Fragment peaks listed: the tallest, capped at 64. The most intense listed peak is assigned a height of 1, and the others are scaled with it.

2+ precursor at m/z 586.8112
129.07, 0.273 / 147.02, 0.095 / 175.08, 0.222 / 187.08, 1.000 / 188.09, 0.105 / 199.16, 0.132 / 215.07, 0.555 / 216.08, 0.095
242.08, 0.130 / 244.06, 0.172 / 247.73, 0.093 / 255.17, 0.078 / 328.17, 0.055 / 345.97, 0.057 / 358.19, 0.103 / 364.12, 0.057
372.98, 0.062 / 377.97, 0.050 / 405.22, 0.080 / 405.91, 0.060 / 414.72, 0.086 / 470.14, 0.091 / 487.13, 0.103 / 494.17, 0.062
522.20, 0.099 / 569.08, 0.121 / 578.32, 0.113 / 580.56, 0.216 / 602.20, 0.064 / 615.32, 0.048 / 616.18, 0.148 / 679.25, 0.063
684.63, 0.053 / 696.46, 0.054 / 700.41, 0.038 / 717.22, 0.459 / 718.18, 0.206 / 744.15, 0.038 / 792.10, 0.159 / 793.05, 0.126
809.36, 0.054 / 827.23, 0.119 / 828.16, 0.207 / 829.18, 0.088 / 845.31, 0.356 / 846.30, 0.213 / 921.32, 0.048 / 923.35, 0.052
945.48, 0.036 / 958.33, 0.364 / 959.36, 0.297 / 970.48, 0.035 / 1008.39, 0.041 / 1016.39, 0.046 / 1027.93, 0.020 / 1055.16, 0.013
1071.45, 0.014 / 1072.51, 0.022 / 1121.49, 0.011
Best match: TLIQTEENPK
P(correct): 99%
Mods: none
Chemical formula: C50H85N13O19
Calculated monoisotopic mass: 1171.6085 Da
Precursor error: -0.5 ppm
Explained intensity: 56%
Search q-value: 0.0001
Order not fixed by the main ion series: none
Peak annotations: 129.07: y(1)-H2O | 147.02: y(1) | 187.08: a(2) | 215.07: b(2) | 244.06: y(2) | 328.17: b(3) | 358.19: y(3) | 470.14: y(4)-NH3 | 487.13: y(4) | 616.18: y(5) | 717.22: y(6) | 718.18: y(6) 13C | 827.23: y(7)-H2O | 845.31: y(7) | 846.30: y(7) 13C | 958.33: y(8) | 1008.39: b(9)-H2O | 1071.45: y(9)

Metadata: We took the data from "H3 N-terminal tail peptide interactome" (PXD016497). Species sampled: Xenopus laevis. Experimental condition: material: egg extract; extract: biotinylated H3.3 N-terminal tail peptide pull-down, streptavidin beads. Peptides were generated by digestion with trypsin. Instrument = Orbitrap Fusion; fragmentation = HCD. MS2 resolution: low (0.5 m/z tolerance).